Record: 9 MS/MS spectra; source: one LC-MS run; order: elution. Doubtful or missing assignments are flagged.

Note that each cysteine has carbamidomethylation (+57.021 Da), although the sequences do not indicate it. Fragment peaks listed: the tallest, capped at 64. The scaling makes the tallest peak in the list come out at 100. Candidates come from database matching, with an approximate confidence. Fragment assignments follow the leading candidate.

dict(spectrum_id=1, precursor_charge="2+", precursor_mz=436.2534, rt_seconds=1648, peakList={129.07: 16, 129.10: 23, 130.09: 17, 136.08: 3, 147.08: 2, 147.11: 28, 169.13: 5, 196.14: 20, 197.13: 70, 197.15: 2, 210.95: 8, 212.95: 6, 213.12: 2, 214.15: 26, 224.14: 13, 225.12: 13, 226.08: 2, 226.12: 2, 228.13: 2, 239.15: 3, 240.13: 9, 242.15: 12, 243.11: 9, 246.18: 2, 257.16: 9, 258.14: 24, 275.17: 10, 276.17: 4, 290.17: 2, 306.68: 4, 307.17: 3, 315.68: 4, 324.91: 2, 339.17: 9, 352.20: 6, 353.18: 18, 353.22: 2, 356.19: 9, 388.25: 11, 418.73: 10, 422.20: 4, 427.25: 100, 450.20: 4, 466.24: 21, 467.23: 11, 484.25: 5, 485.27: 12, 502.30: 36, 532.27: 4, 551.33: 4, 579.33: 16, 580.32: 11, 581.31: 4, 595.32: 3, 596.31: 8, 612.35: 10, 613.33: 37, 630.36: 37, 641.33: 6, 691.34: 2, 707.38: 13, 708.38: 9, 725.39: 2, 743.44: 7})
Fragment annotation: 147.11 = y1+ +K, 275.17 = y2+ +Q, 388.25 = y3+ +L, 502.30 = y4+ +N, 630.36 = y5+ +Q, 315.68 = y5++, 743.44 = y6+ +I, 242.15 = b2+ +QI, 484.25 = b4+ +QN, 725.39 = b6+ +LQ, 129.10 = y1-H2O+, 130.09 = y1-NH3+, 257.16 = y2-H2O+, 258.14 = y2-NH3+, 485.27 = y4-NH3+, 613.33 = y5-NH3+, 224.14 = b2-H2O+, 225.12 = b2-NH3+, 352.20 = b3-H2O+, 353.18 = b3-NH3+, 466.24 = b4-H2O+, 579.33 = b5-H2O+, 707.38 = b6-H2O+, 214.15 = a2+, 427.25 = parent-H2O++, 228.13 = internal NL, 243.11 = internal QN, 356.19 = internal IQN
Candidate sequences:
1. QIQNLQK (0.80)
2. QLQNLQK (0.15)

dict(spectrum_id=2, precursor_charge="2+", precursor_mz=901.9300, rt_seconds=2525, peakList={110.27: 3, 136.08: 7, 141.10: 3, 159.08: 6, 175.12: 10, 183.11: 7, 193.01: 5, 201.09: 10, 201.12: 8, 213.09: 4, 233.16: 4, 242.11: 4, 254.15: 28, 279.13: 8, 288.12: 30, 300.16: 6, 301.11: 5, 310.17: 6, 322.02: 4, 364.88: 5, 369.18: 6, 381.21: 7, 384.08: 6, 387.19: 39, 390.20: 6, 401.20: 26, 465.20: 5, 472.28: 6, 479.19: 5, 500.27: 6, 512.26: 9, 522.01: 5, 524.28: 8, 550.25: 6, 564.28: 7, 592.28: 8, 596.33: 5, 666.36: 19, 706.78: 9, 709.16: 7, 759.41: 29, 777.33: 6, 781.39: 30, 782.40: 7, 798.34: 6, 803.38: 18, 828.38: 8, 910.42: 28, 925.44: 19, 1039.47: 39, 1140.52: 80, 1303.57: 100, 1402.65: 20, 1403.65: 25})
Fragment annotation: 175.12 = y1+ +R, 524.28 = y4+ +SYV, 666.36 = y6+ +AA, 781.39 = y7+ +D, 910.42 = y8+ +E, 1039.47 = y9+ +E, 1140.52 = y10+ +T, 1303.57 = y11+ +Y, 1402.65 = y12+ +V, 201.12 = b2+ +IS, 401.20 = b4+ +AE, 500.27 = b5+ +V, 183.11 = b2-H2O+, 254.15 = b3-H2O+, 472.28 = a5+, 159.08 = internal SA, 201.09 = internal AE, 288.12 = internal SAE, 300.16 = internal AEV, 387.19 = internal SAEV, 136.08 = Imm-Y, 1403.65 = y12+ M+1
Candidate sequences:
1. ISAEVYTEEDAASYVR (0.99)
Source protein: cAMP-dependent protein kinase type I-alpha regulatory subunit (PRKAR1A, P10644)
Protein positions: 100-115
Protein's organism: Homo sapiens
Residues the ladder does not order: I1-S2, A3-E4, S13-V15

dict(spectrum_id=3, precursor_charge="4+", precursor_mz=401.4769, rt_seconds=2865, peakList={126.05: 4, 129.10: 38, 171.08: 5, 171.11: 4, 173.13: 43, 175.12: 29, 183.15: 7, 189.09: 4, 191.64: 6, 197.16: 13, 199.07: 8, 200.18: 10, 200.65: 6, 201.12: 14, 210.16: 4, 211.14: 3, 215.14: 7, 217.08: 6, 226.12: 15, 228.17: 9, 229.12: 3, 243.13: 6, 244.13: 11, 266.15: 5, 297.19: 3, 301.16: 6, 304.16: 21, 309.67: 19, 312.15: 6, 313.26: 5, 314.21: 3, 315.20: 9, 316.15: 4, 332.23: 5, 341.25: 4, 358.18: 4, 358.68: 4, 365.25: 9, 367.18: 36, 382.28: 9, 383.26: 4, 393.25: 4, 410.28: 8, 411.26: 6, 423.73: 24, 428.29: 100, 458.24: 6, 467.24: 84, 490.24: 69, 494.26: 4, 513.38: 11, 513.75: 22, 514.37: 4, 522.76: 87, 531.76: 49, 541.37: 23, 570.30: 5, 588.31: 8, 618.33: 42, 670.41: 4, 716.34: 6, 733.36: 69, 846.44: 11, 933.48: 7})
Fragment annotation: 175.12 = y1+ +R, 304.16 = y2+ +E, 490.24 = y3+ +W, 618.33 = y4+ +K, 309.67 = y4++, 733.36 = y5+ +D, 367.18 = y5++, 846.44 = y6+ +L, 423.73 = y6++, 933.48 = y7+ +S, 467.24 = y7++, 531.76 = y8++ +E, 588.31 = y9++ +L, 228.17 = b2+ +KV, 315.20 = b3+ +S, 428.29 = b4+ +I, 541.37 = b5+ +L, 670.41 = b6+ +E, 301.16 = y4-NH3++, 716.34 = y5-NH3+, 358.18 = y5-H2O++, 358.68 = y5-NH3++, 458.24 = y7-H2O++, 522.76 = y8-H2O++, 210.16 = b2-H2O+, 211.14 = b2-NH3+, 297.19 = b3-H2O+, 410.28 = b4-H2O+, 411.26 = b4-NH3+, 200.18 = a2+, 513.38 = a5+, 173.13 = internal SI-CO, 189.09 = internal ES-CO, 199.07 = internal ES-H2O, 201.12 = internal SI, 215.14 = internal LE-CO, 217.08 = internal ES, 229.12 = internal LD, 243.13 = internal LE, 244.13 = internal DK
Candidate sequences:
1. KVSILESLDKWER (0.99)
Source protein: cAMP-dependent protein kinase type I-alpha regulatory subunit (PRKAR1A, P10644)
Protein positions: 252-264
Protein's organism: Homo sapiens
Residues the ladder does not order: K1-V2

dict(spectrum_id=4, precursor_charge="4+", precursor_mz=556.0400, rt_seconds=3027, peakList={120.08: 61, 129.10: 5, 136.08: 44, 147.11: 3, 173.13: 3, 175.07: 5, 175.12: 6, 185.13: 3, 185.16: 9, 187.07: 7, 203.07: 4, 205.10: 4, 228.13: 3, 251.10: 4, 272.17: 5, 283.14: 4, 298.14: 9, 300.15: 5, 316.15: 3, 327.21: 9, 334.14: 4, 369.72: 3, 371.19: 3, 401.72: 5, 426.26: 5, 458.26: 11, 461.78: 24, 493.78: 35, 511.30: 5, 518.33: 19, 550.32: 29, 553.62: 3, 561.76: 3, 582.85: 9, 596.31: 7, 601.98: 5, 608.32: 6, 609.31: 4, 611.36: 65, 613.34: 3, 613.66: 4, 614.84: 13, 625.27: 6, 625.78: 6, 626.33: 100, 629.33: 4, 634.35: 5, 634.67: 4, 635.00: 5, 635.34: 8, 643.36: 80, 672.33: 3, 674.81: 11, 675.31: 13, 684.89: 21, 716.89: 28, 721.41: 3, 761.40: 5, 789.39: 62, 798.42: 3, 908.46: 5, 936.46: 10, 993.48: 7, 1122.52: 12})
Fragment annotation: 175.12 = y1+ +R, 272.17 = y2+ +P, 401.72 = y6++, 458.26 = y7++ +L, 493.78 = y8++ +A, 550.32 = y9++ +I, 614.84 = y10++ +E, 643.36 = y11++ +G, 716.89 = y12++ +F, 798.42 = y13++ +Y, 327.21 = b3+ +RLG, 511.30 = b5+ +PS, 626.33 = b6+ +D, 789.39 = b7+ +Y, 936.46 = b8+ +F, 993.48 = b9+ +G, 1122.52 = b10+ +E, 672.33 = y5-NH3+, 369.72 = y6-CH4SO++, 426.26 = y7-CH4SO++, 461.78 = y8-CH4SO++, 518.33 = y9-CH4SO++, 582.85 = y10-CH4SO++, 611.36 = y11-CH4SO++, 634.35 = y11-H2O++, 684.89 = y12-CH4SO++, 608.32 = b6-H2O+, 908.46 = a8+, 175.07 = internal SD-CO, 185.13 = internal IA, 187.07 = internal GE, 203.07 = internal SD, 205.10 = internal FG, 300.15 = internal GEI, 334.14 = internal FGE, 371.19 = internal GEIA, 120.08 = Imm-F, 136.08 = Imm-Y
Candidate sequences:
1. RLGPSDYFGEIALLM(ox)NRPR (0.90)
Source protein: cAMP-dependent protein kinase type I-alpha regulatory subunit (PRKAR1A, P10644)
Protein positions: 317-335
Protein's organism: Homo sapiens
Residues the ladder does not order: R1-G3, P4-S5, L14-R17

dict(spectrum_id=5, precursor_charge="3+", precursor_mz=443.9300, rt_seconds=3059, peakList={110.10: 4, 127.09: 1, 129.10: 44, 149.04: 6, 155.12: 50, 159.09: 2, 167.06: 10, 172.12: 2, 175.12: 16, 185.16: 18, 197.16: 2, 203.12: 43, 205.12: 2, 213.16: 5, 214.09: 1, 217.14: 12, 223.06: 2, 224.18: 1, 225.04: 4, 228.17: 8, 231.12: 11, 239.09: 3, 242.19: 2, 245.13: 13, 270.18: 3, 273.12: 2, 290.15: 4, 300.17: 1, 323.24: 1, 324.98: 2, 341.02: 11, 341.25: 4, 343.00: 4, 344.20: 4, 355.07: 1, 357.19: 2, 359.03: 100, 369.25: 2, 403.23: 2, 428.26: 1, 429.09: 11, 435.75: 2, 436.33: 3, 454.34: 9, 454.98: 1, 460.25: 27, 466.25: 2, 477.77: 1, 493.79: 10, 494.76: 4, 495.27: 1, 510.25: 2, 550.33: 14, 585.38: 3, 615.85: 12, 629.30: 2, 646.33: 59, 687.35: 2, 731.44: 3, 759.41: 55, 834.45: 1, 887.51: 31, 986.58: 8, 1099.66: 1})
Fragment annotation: 175.12 = y1+ +R, 290.15 = y2+ +D, 403.23 = y3+ +I, 460.25 = y4+ +G, 646.33 = y5+ +W, 759.41 = y6+ +L, 887.51 = y7+ +K, 986.58 = y8+ +V, 493.79 = y8++, 273.12 = y2-NH3+, 629.30 = y5-NH3+, 435.75 = y7-NH3++, 341.25 = internal VKL, 357.19 = internal LWG, 428.26 = internal KLW, 159.09 = Imm-W
Candidate sequences:
1. KTNVKLWGIDR (0.90)
Source protein: cAMP-dependent protein kinase type I-alpha regulatory subunit (PRKAR1A, P10644)
Protein positions: 218-228
Protein's organism: Homo sapiens
Residues the ladder does not order: K1-N3

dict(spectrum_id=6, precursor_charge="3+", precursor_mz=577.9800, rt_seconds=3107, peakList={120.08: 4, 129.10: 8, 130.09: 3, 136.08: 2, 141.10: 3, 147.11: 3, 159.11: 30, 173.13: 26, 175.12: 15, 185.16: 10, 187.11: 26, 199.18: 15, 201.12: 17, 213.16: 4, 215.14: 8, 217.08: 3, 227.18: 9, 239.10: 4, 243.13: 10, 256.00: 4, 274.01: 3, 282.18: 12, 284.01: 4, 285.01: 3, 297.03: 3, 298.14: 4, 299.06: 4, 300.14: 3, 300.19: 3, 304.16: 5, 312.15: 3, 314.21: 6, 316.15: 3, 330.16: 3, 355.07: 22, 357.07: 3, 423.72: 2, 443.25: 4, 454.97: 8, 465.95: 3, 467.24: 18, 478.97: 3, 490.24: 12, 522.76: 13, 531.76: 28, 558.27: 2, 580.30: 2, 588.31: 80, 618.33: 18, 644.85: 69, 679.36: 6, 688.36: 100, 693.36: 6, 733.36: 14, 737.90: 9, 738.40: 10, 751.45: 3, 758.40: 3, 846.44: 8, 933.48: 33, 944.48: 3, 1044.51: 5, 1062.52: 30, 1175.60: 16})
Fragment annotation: 175.12 = y1+ +R, 304.16 = y2+ +E, 490.24 = y3+ +W, 618.33 = y4+ +K, 733.36 = y5+ +D, 846.44 = y6+ +L, 423.72 = y6++, 933.48 = y7+ +S, 467.24 = y7++, 1062.52 = y8+ +E, 531.76 = y8++, 1175.60 = y9+ +L, 588.31 = y9++, 644.85 = y10++ +I, 688.36 = y11++ +S, 737.90 = y12++ +V, 1044.51 = y8-H2O+, 522.76 = y8-H2O++, 679.36 = y11-H2O++, 159.11 = internal VS-CO, 173.13 = internal SI-CO, 187.11 = internal VS, 199.18 = internal IL-CO, 201.12 = internal SI, 215.14 = internal LE-CO, 217.08 = internal ES, 227.18 = internal IL, 243.13 = internal LE, 282.18 = internal VSI-H2O, 298.14 = internal SLD-H2O, 300.19 = internal VSI, 312.15 = internal LES-H2O, 314.21 = internal SIL, 316.15 = internal SLD, 330.16 = internal LES, 443.25 = internal SILE, 738.40 = y12++ M+1
Candidate sequences:
1. (ac)-SKVSILESLDKWER (0.95)
2. SK(ac)VSILESLDKWER (0.05)
Source protein: cAMP-dependent protein kinase type I-alpha regulatory subunit (PRKAR1A, P10644)
Protein positions: 251-264
Protein's organism: Homo sapiens
Residues the ladder does not order: S1-K2

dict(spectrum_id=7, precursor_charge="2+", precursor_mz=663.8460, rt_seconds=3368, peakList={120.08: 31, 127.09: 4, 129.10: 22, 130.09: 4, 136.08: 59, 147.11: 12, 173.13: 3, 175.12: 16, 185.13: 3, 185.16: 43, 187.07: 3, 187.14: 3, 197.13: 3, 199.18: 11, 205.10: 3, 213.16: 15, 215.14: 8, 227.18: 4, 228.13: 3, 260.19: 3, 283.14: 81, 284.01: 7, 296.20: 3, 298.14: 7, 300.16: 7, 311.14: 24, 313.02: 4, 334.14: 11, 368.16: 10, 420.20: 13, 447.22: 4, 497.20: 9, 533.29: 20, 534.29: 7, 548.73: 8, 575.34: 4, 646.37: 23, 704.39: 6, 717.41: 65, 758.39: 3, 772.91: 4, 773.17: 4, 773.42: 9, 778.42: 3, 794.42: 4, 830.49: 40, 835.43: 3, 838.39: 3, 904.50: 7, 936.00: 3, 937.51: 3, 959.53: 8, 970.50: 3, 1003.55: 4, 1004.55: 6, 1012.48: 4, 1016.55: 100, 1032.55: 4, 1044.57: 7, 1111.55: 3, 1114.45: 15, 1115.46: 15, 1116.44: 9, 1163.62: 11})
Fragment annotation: 175.12 = y1+ +R, 420.20 = y3+ +MN, 533.29 = y4+ +L, 646.37 = y5+ +L, 717.41 = y6+ +A, 830.49 = y7+ +I, 959.53 = y8+ +E, 1016.55 = y9+ +G, 1163.62 = y10+ +F, 311.14 = b2+ +YF, 368.16 = b3+ +G, 497.20 = b4+ +E, 283.14 = a2+, 185.13 = internal IA, 187.07 = internal GE, 199.18 = internal LL-CO, 205.10 = internal FG, 227.18 = internal LL, 300.16 = internal GEI, 334.14 = internal FGE, 447.22 = internal FGEI, 120.08 = Imm-F, 136.08 = Imm-Y
Candidate sequences:
1. YFGEIALLMNR (0.99)
Source protein: cAMP-dependent protein kinase type I-alpha regulatory subunit (PRKAR1A, P10644)
Protein positions: 323-333
Protein's organism: Homo sapiens
Residues the ladder does not order: M9-N10

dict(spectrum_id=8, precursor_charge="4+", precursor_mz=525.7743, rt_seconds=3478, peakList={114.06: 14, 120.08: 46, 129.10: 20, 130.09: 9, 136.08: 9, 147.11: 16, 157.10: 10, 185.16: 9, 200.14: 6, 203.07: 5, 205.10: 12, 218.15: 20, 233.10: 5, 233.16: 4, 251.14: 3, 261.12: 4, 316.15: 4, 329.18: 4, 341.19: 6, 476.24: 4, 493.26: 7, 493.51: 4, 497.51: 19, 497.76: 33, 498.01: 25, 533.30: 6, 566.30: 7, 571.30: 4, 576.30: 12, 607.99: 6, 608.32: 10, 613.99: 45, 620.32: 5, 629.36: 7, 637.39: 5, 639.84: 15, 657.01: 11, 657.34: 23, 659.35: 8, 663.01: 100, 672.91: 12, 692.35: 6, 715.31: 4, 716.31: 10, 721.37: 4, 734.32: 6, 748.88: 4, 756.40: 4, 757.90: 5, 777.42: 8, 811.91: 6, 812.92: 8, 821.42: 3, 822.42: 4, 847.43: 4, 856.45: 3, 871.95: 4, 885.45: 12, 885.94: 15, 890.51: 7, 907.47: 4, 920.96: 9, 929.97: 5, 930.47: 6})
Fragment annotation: 147.11 = y1+ +K, 218.15 = y2+ +A, 476.24 = y4+ +EE, 566.30 = y9++, 639.84 = y10++ +F, 721.37 = y11++ +Y, 576.30 = y13+++ +RE, 613.99 = y14+++ +L, 663.01 = y15+++ +F, 497.51 = y15++++, 114.06 = b1+ +(ac)-A, 261.12 = b2+ +F, 659.35 = b5+ +LRE, 748.88 = b11++, 129.10 = y1-H2O+, 130.09 = y1-NH3+, 200.14 = y2-H2O+, 329.18 = y3-H2O+, 120.08 = Imm-F, 136.08 = Imm-Y, 497.76 = y15++++ M+1, 498.01 = y15++++ M+2
Candidate sequences:
1. (ac)-AFLREYFERLEKEEAK (0.99)
Source protein: cAMP-dependent protein kinase type I-alpha regulatory subunit (PRKAR1A, P10644)
Protein positions: 48-63
Protein's organism: Homo sapiens
Residues the ladder does not order: R4-E5, E8-E11

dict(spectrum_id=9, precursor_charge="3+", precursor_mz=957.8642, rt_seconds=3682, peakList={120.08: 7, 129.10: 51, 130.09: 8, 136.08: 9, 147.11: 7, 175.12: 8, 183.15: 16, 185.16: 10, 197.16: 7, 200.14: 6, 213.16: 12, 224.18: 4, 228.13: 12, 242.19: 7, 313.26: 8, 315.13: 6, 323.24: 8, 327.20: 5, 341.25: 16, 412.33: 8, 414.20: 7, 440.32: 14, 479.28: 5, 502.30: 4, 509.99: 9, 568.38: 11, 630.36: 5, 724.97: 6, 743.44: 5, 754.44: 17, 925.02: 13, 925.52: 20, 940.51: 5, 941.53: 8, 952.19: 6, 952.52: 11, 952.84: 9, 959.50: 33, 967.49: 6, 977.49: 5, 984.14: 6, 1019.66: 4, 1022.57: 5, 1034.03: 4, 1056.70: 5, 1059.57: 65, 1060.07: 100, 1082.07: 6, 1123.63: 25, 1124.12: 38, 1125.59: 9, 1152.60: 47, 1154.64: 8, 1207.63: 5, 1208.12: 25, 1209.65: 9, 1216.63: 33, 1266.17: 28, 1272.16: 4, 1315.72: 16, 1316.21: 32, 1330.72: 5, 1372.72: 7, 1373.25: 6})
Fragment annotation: 175.12 = y1+ +R, 479.28 = y9++, 925.02 = y16++, 1059.57 = y19++ +PGD, 1216.63 = y22++ +QGE, 1266.17 = y23++ +V, 242.19 = b2+ +KI, 341.25 = b3+ +V, 440.32 = b4+ +V, 568.38 = b5+ +Q, 754.44 = b7+ +GE, 1152.60 = b11+, 1207.63 = y22-H2O++, 1208.12 = y22-NH3++, 224.18 = b2-H2O+, 323.24 = b3-H2O+, 313.26 = a3+, 412.33 = a4+, 952.19 = parent-NH3+++, 315.13 = internal QGE, 327.20 = internal VVQ, 414.20 = internal VQGE, 120.08 = Imm-F, 925.52 = y16++ M+1, 952.52 = parent-NH3+++ M+1, 1060.07 = y19++ M+1
Candidate sequences:
1. KIVVQGEPGDEFFIILEGSAAVLQRR (0.90)
Source protein: cAMP-dependent protein kinase type I-alpha regulatory subunit (PRKAR1A, P10644)
Protein positions: 281-306
Protein's organism: Homo sapiens
Residues the ladder does not order: K1-I2, G6-E7, P8-D10, F12-E17, G18-R25

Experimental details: Species sampled: Homo sapiens. Fragmentation by HCD.